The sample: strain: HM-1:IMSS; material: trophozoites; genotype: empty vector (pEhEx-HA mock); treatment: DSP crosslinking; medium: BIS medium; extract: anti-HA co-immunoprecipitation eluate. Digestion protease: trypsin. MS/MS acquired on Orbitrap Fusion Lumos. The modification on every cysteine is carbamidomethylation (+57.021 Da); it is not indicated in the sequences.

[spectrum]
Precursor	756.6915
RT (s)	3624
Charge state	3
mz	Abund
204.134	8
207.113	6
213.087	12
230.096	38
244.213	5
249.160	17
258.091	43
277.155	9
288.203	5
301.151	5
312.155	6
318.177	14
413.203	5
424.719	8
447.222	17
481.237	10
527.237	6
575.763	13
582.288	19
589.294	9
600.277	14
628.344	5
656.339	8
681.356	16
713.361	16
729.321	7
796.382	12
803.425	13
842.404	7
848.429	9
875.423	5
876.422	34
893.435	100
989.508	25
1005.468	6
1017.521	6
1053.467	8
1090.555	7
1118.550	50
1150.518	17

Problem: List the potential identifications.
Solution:
* YLIEHGYLEPCPDVTYNGK (prob. 0.99)

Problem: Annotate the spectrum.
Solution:
| m/z | ion |
|---|---|
| 893.435 | y8 |
| 1118.550 | b9 |
| 258.091 | int. PC |
| 230.096 | int. PC-CO |
| 876.422 | b7 |
| 989.508 | b8 |
| 582.288 | y5 |
| 447.222 | y8²⁺ |
| 1150.518 | y10 |
| 249.160 | a2 |
| 681.356 | y6 |
| 713.361 | b6 |
| 318.177 | y3 |
| 575.763 | y10²⁺ |
| 796.382 | y7 |
| 213.087 | int. PD |
| 481.237 | y4 |
| 277.155 | b2 |
| 848.429 | a7 |
| 656.339 | b5 |
| 204.134 | y2 |
| 1053.467 | y9 |
| 1090.555 | a9 |
| 527.237 | y9²⁺ |
| 312.155 | int. PDV |
| 875.423 | y8-H2O |
| 628.344 | a5 |
| 301.151 | y3-NH3 |
| 413.203 | int. PDVT |